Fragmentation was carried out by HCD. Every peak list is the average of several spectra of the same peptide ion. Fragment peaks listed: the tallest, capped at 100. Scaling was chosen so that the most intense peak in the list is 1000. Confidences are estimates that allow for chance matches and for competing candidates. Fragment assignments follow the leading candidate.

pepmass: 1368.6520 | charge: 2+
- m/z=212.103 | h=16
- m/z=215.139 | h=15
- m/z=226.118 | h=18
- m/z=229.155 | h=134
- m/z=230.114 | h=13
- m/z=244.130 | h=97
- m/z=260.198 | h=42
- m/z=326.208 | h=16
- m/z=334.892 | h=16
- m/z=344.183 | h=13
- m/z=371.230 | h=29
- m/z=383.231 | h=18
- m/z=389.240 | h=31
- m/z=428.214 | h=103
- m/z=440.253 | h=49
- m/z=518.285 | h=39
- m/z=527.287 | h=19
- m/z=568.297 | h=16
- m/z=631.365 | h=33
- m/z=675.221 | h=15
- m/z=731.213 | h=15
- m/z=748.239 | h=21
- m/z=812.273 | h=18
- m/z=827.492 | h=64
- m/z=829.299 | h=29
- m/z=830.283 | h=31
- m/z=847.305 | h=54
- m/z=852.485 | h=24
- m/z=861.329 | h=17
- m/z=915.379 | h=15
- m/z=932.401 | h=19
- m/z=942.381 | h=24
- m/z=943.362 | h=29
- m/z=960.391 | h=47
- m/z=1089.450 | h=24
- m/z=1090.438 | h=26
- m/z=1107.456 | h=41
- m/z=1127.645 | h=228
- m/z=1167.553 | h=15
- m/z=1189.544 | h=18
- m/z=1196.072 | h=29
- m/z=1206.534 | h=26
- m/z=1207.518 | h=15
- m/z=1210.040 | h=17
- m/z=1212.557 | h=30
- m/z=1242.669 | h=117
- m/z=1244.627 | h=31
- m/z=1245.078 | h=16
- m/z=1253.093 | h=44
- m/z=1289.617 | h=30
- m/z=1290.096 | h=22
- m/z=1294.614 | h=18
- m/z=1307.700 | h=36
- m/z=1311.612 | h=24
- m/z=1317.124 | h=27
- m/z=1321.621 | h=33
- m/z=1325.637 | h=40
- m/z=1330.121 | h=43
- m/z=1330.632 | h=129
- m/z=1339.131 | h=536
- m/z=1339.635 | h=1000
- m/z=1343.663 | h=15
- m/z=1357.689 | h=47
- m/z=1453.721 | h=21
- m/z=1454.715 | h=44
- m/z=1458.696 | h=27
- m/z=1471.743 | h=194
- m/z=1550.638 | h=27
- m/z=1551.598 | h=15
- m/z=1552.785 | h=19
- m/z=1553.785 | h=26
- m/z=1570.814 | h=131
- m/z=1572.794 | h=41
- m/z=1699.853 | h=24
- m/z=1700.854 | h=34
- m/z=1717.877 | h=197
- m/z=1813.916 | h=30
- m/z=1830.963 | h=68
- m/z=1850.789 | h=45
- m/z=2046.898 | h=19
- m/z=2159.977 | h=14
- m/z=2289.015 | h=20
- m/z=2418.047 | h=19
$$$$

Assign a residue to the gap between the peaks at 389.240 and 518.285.
They sit 129.045 apart, and that matches glutamate (E) (residue mass 129.043).

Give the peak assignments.
260.198 (y2); 389.240 (y3); 518.285 (y4); 631.365 (y5); 827.492 (y7); 1127.645 (y10); 1242.669 (y11); 1357.689 (y12); 1471.743 (y13); 1570.814 (y14); 1717.877 (y15); 1830.963 (y16); 371.230 (y3-H2O); 1453.721 (y13-H2O); 1454.715 (y13-NH3); 1552.785 (y14-H2O); 1553.785 (y14-NH3); 1699.853 (y15-H2O); 1700.854 (y15-NH3); 568.297 (internal PVLEE)

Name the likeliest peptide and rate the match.
TANGC(+57.02)EAVCIFVNDDGSRPVLEELK (confident)

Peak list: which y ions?
y2, y3, y4, y5, y7, y10, y11, y12, y13, y14, y15 and y16.

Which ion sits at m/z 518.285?
m/z 518.285 is assigned as y4, that is, the last 4 residues (EELK), charge 1+.

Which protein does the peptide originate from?
D-lactate dehydrogenase (ldhA, P52643), residues 41 to 65.